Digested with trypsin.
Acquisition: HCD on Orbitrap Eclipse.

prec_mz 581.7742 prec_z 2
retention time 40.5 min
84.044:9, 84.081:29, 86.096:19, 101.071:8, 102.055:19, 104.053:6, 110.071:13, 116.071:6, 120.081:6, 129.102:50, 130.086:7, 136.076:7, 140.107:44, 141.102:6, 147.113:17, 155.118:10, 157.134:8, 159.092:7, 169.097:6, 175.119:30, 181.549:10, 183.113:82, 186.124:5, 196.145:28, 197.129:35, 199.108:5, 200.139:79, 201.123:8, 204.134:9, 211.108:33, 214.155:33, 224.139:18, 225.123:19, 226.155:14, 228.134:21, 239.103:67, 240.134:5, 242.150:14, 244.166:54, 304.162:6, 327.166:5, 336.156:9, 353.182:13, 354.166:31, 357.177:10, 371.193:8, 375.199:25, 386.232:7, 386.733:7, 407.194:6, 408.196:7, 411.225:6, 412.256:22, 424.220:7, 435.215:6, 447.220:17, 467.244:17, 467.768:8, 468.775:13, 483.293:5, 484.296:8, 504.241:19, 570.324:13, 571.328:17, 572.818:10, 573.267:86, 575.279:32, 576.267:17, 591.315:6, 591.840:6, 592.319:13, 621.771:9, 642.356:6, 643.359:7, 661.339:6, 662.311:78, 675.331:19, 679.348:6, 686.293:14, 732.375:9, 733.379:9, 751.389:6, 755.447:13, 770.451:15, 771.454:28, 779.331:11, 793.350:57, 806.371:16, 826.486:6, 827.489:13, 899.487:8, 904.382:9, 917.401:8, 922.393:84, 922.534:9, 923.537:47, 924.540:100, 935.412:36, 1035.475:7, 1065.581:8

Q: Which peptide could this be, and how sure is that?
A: NIEMVEGGEGK
Confidence: 99%

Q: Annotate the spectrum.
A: 84.044 -> immonium E-H2O, 84.081 -> immonium K-NH3, 86.096 -> immonium L/I, 102.055 -> immonium E, 104.053 -> immonium M, 129.102 -> y1-H2O, 130.086 -> y1-NH3, 147.113 -> y1, 186.124 -> y2-H2O, 200.139 -> a2, 204.134 -> y2, 211.108 -> b2-NH3, 228.134 -> b2, 357.177 -> b3, 447.220 -> y5, 573.267 -> parent-NH3^2+, 576.267 -> y6, 675.331 -> y7, 806.371 -> y8, 917.401 -> y9-H2O, 935.412 -> y9
Probable second peptide in the scan: QLEMSAEAER, charge 2, m/z 582.27; its peaks: 175.119 -> y1, 242.150 -> b2, 304.162 -> y2, 371.193 -> b3, 375.199 -> y3, 504.241 -> y4, 575.279 -> y5, 662.311 -> y6, 793.350 -> y7, 922.393 -> y8, 1035.475 -> y9